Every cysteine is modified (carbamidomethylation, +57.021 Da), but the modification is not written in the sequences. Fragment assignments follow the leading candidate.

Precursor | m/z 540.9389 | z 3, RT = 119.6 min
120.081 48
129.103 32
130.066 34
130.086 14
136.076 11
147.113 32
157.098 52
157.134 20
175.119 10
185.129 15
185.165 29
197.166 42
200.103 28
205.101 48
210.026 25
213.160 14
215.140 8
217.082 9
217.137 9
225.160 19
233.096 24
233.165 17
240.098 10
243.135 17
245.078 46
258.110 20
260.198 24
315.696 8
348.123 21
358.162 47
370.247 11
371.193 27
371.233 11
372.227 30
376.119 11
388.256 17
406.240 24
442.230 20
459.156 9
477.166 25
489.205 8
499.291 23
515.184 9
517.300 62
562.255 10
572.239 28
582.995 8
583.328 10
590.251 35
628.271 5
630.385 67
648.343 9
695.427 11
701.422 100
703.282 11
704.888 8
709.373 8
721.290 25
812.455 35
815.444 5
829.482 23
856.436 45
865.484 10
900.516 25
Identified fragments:
- y1 +K, 147.11
- y2 +I, 260.20
- y3 +Q, 388.26
- y4 +E, 517.30
- y5 +I, 630.39
- y5²⁺, 315.70
- y6 +A, 701.42
- y7 +Q, 829.48
- y8 +A, 900.52
- b2 +TM, 233.10
- b3 +D, 348.12
- b4 +E, 477.17
- b5 +L, 590.25
- b6 +M, 721.29
- y1-H2O, 129.10
- y1-NH3, 130.09
- y3-H2O, 370.25
- y3-NH3, 371.23
- y4-H2O, 499.29
- y7-NH3, 812.46
- y7-H2O²⁺, 406.24
- b4-H2O, 459.16
- b5-H2O, 572.24
- b6-H2O, 703.28
- a2, 205.10
- a5, 562.26
- int(AI-CO), 157.13
- int(AI), 185.13
- int(AQ), 200.10
- int(EL-CO), 215.14
- int(DE-CO), 217.08
- int(EQ-H2O), 240.10
- int(EL), 243.14
- int(DE), 245.08
- int(EQ), 258.11
- int(DEL), 358.16
- int(IEQ), 371.19
- int(MDE), 376.12
- int(QAIE), 442.23
- int(MDEL), 489.21
Likeliest peptide: TMDELMAQAIEQIK 99%
Modifications: none
Chemical formula: C68H117N17O24S2
Calculated monoisotopic mass: 1619.7899 Da
Mass error: +3.1 ppm
Share of listed intensity explained: 69%
Backbone bonds with an ion: 12 of 13
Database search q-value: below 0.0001
Neutral mass: 1619.795 Da

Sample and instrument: Proteins were cut into peptides with trypsin. For these measurements the instrument was Q Exactive.